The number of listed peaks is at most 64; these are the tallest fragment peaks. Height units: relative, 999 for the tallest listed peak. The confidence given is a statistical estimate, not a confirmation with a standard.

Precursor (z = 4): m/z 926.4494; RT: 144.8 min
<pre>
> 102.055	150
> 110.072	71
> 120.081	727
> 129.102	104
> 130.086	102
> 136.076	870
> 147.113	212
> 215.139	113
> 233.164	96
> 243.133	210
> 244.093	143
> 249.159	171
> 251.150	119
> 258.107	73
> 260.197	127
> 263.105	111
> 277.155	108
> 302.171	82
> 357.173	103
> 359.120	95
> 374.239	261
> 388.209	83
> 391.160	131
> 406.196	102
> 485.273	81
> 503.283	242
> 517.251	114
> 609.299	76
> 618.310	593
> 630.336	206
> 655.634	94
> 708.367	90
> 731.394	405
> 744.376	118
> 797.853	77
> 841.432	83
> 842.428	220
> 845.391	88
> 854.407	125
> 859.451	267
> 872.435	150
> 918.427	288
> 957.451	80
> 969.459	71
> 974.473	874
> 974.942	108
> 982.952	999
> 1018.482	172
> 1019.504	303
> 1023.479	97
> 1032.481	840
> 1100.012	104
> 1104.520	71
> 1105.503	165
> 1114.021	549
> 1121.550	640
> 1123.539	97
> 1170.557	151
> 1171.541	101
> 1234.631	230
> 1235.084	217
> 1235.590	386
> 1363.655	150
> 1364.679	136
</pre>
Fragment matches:
m/z 147.113: y1 +K
m/z 260.197: y2 +L
m/z 374.239: y3 +N
m/z 503.283: y4 +E
m/z 618.310: y5 +D
m/z 731.394: y6 +I
m/z 859.451: y7 +Q
m/z 974.473: y8 +D
m/z 1121.550: y9 +F
m/z 1234.631: y10 +L
m/z 251.150: b2 +IH
m/z 388.209: b3 +H
m/z 517.251: b4 +E
m/z 630.336: b5 +L
m/z 744.376: b6 +N
m/z 872.435: b7 +Q
m/z 1019.504: b8 +F
m/z 797.853: b13++
m/z 918.427: b15++ +LQ
m/z 982.952: b16++ +E
m/z 655.634: b16+++
m/z 1032.481: b17++ +V
m/z 1114.021: b18++ +Y
m/z 1170.557: b19++ +I
m/z 1235.084: b20++ +E
m/z 129.102: y1-H2O
m/z 130.086: y1-NH3
m/z 485.273: y4-H2O
m/z 842.428: y7-NH3
m/z 957.451: y8-NH3
m/z 1104.520: y9-NH3
m/z 845.391: b14-H2O++
m/z 1023.479: b17-H2O++
m/z 1105.503: b18-NH3++
m/z 215.139: internal-TL
m/z 243.133: internal-EL
m/z 244.093: internal-DQ
m/z 249.159: internal-YI-CO
m/z 258.107: internal-QE
m/z 277.155: internal-YI
m/z 359.120: internal-DEN
m/z 391.160: internal-FDQ
m/z 406.196: internal-YIE
m/z 102.055: immonium E
m/z 110.072: immonium H
m/z 120.081: immonium F
m/z 136.076: immonium Y
m/z 1235.590: b20++ isotope
Rank 1: IHHELNQFC(+47.98)SVHTLQEVYIELFDQIDENLK (85%)
Formula: C164H248N42O54S
Explained intensity: 88%
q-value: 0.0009
Protein match: Erlin-2 (Erlin2, Q8BFZ9)
Organism: Mus musculus
Observed mass: 3701.768 Da
Residues whose order the peaks leave open: I1-H2, C9-T13, L14-Q15

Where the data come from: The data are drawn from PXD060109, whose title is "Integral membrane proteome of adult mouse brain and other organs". The origin of the sample is Mus musculus. Sample details: genotype: wild type; material: kidney; extract: integral membrane fraction (carbonate-extracted); time: adult. Proteolysis was carried out with trypsin.